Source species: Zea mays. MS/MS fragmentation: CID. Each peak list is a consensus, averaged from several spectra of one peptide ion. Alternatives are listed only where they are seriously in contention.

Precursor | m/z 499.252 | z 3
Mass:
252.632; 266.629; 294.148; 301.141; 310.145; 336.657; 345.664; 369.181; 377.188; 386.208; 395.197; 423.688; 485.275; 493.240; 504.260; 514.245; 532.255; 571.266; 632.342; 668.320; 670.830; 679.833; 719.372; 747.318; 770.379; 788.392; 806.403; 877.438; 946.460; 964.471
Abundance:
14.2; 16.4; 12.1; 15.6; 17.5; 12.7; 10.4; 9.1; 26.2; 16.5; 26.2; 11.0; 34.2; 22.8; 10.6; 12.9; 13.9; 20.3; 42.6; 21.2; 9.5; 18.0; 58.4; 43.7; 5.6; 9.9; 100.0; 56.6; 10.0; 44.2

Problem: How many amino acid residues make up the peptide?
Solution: 14 residues in total.

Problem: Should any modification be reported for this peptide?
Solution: No modification to report.

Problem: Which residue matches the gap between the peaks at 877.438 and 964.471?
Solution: The distance between the peaks is 87.033, which fits the residue mass of serine (S), 87.032.

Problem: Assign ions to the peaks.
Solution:
* 266.63 = b5++
* 294.15 = b3
* 301.14 = b6-H2O++
* 310.15 = b6++
* 336.66 = b7-H2O++
* 345.66 = b7++
* 369.18 = y3-NH3
* 377.19 = b4-H2O
* 386.21 = y3
* 395.20 = b4
* 423.69 = b9-H2O++
* 485.28 = y4
* 493.24 = precursor-H2O+++
* 504.26 = a5
* 514.25 = b5-H2O
* 532.26 = b5
* 632.34 = y5
* 670.83 = y13-H2O++
* 679.83 = y13++
* 719.37 = y6
* 788.39 = y7-H2O
* 806.40 = y7
* 877.44 = y8
* 946.46 = y9-H2O
* 964.47 = y9

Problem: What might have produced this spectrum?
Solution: {"HGVTHSASSFVNPR": "99%"}

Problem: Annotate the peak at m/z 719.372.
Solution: m/z 719.372 is y6: the last 6 residues (SFVNPR), charge 1+.